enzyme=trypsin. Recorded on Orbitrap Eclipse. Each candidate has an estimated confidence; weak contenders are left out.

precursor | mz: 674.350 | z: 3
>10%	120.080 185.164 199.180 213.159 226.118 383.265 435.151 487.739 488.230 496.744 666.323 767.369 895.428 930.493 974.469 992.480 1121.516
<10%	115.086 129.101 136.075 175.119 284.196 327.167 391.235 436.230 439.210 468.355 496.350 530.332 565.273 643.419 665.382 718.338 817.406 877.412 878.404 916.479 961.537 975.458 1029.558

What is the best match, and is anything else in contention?
1) IVIGLFGDDVPQTTENFR - high, 99%

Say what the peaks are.
120.080 = F immonium, 175.119 = y1, 185.164 = a2, 213.159 = b2, 226.118 = int PQ, 284.196 = int IGL, 327.167 = int PQT, 383.265 = b4, 435.151 = int FGDD, 436.230 = y3, 439.210 = y7-H2O 2+, 468.355 = a5, 487.739 = y8-H2O 2+, 488.230 = y8-NH3 2+, 496.350 = b5, 496.744 = y8 2+, 565.273 = y4, 643.419 = b6, 666.323 = y5, 767.369 = y6, 877.412 = y7-H2O, 878.404 = y7-NH3, 895.428 = y7, 930.493 = b9, 974.469 = y8-H2O, 975.458 = y8-NH3, 992.480 = y8, 1029.558 = b10

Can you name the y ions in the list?
y1, y3, y4, y5, y6, y7 and y8.